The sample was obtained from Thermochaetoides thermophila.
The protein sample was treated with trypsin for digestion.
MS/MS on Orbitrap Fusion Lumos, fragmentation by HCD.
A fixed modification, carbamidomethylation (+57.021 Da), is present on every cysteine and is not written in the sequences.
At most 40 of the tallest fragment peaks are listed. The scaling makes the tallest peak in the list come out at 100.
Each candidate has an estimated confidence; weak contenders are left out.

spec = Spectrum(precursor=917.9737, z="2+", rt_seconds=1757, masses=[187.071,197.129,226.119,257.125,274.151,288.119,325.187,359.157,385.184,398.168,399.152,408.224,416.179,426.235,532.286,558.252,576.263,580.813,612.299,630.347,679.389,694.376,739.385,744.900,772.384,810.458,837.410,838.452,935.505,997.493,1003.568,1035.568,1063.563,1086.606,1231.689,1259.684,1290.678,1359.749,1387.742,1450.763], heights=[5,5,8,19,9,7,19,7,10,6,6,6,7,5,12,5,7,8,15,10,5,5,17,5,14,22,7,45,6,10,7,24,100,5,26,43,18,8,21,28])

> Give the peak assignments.
576.263: y6; 772.384: y8; 997.493: y10; 1450.763: y14; 257.125: b3; 385.184: b4; 739.385: b7; 838.452: b8; 935.505: b9; 1063.563: b10; 532.286: b10^2; 580.813: b11^2; 1259.684: b12; 630.347: b12^2; 1387.742: b13; 694.376: b13^2; 744.900: b14^2; 558.252: y6-18; 810.458: a8; 1035.568: a10; 1231.689: a12; 1359.749: a13; 187.071: int AD; 197.129: int VP; 226.119: int QP; 288.119: int TAD; 325.187: int VPQ; 359.157: int TADA; 416.179: int QTAD; 426.235: int PVQT; 612.299: int PVQTAD; 679.389: int PTRVPQ

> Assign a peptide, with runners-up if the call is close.
  AGQQPTRVPQPVQTADAA (0.99)

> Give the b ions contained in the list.
b3, b4, b7, b8, b9, b10, b11, b12, b13 and b14.

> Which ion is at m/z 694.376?
The peak at m/z 694.376 comes from b13^2, that is, the first 13 residues (AGQQPTRVPQPVQ), charge 2+.

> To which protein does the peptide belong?
Acyl-CoA desaturase (CTHT_0029500, G0S862, Chaetomium thermophilum), residues 462 to 479.